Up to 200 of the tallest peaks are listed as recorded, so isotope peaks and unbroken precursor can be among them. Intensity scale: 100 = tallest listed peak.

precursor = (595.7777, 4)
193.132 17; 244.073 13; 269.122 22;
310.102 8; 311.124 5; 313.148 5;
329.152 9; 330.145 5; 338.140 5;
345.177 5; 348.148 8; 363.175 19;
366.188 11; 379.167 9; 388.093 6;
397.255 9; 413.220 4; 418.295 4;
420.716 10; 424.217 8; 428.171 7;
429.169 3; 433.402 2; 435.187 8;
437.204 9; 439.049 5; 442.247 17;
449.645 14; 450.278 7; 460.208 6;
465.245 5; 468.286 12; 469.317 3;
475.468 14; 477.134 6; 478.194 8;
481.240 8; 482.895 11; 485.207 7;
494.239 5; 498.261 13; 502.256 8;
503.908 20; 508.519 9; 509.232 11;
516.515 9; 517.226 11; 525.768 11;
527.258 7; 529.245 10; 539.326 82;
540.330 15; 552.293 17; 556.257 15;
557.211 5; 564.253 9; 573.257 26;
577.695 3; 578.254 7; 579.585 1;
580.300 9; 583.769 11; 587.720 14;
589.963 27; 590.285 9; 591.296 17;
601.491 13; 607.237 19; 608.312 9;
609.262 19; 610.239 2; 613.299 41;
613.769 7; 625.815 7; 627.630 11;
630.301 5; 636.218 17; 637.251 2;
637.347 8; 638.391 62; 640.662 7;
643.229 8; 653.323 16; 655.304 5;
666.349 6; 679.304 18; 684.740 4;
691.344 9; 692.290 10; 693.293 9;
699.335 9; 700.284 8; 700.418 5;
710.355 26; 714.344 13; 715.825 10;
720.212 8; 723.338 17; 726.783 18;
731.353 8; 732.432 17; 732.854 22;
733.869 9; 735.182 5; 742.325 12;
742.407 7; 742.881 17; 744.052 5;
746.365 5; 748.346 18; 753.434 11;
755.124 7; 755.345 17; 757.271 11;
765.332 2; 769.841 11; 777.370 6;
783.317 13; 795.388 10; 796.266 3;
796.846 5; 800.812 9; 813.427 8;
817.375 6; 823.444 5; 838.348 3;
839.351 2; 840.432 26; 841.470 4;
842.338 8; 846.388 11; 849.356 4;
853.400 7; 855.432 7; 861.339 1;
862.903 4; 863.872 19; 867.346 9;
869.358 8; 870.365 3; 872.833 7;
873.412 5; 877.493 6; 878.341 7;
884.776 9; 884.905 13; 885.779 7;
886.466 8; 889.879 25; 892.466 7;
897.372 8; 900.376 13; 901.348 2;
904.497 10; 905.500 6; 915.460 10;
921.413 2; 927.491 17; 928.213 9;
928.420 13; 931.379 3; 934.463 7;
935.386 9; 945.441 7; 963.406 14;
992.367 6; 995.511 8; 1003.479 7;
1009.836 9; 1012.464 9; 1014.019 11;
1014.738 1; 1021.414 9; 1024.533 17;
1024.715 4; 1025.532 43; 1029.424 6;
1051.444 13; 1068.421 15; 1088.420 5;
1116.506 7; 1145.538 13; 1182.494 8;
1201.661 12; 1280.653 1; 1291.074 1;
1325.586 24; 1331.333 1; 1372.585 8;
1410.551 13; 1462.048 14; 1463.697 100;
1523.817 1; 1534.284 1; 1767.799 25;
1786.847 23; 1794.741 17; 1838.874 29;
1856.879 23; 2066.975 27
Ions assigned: nothing assigned
Proposed sequence: no confident match

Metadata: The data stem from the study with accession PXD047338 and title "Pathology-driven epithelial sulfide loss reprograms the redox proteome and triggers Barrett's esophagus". The analysed material came from Homo sapiens. Sample conditions: material: esophageal biopsy. Cleaved with trypsin. Instrument: timsTOF Pro 2.